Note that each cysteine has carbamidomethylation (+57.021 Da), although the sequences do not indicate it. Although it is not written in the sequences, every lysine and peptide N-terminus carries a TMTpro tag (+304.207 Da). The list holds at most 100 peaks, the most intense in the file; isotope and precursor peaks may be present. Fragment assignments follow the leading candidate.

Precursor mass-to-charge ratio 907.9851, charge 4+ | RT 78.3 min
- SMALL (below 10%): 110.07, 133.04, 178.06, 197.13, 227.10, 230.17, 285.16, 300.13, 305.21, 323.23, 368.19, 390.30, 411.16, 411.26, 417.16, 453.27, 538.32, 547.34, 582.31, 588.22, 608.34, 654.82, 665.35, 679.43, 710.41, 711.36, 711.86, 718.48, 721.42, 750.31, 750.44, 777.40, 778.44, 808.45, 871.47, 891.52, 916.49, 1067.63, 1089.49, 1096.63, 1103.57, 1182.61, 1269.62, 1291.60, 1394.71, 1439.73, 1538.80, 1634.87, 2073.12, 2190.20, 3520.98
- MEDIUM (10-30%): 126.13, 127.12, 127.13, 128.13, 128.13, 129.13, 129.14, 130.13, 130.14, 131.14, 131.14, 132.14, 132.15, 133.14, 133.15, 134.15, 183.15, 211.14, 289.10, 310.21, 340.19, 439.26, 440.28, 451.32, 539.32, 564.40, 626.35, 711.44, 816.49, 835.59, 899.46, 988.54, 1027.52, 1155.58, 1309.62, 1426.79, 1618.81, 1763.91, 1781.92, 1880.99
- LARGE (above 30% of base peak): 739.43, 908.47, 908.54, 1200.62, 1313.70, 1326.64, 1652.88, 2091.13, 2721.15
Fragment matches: y8 (1200.62), y12 (1652.88), b9 (1326.64), y16 (2091.13), b4 (739.43), y9 (1313.70), PIVE internal (439.26), b3 (626.35), y6 (988.54), reporter (126.13), b5 (899.46), PI-CO internal (183.15), y4 (816.49), reporter (127.13), PI internal (211.14), reporter (129.13), reporter (131.14), reporter (130.14), b6 (1027.52), reporter (131.14), reporter (128.13), reporter (127.12), IVP internal (310.21), reporter (132.14), reporter (130.13), b12-NH3 (1618.81), a1 (440.28), y14 (1880.99), reporter (133.14), PEI internal (340.19), b7 (1155.58), b2 (539.32), reporter (132.15), y13-H2O (1763.91), reporter (134.15), y13 (1781.92), reporter (128.13), y1 (451.32), reporter (129.14), a4 (711.44), y2 (564.40), y10 (1426.79), reporter (133.15), CQ internal (289.10), b9-NH3 (1309.62), PIVEPE internal (665.35), EP internal (227.10), y3 (679.43), y17 (2190.20), imm(C(cam)) (133.04), b4-H2O (721.42), b10 (1439.73), b3-H2O (608.34), y8-H2O (1182.61), PEIL internal (453.27), NGI internal (285.16), CQQ internal (417.16), y12-H2O (1634.87), a5 (871.47), y7 (1103.57), tag ion (305.21), b11 (1538.80), imm(H) (110.07), VP internal (197.13), y16-H2O (2073.12), b8 (1269.62), QNG internal (300.13)
Sequence: YASICQQNGIVPIVEPEILPDGDHDLK
P(correct): 99%
Mods: only the fixed ones
Calculated monoisotopic mass: 3627.9104 Da
Mass error: +0.3 ppm
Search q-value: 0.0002
Neutral mass: 3627.911 Da
Residues whose order the peaks leave open: Y1-A2, P12-I13, P16-E17, G22-D23

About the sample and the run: Sample: Rattus norvegicus. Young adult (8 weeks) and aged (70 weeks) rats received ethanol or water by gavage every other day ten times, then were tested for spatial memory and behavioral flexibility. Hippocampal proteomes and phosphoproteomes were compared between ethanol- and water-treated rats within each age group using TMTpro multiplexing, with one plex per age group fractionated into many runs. Sample conditions: material: hippocampus; time: young adult (8 weeks old at start); tmt mix: ethanol gavage and water gavage rats; fraction: 23. Cleavage enzyme: trypsin. Run on Q Exactive HF.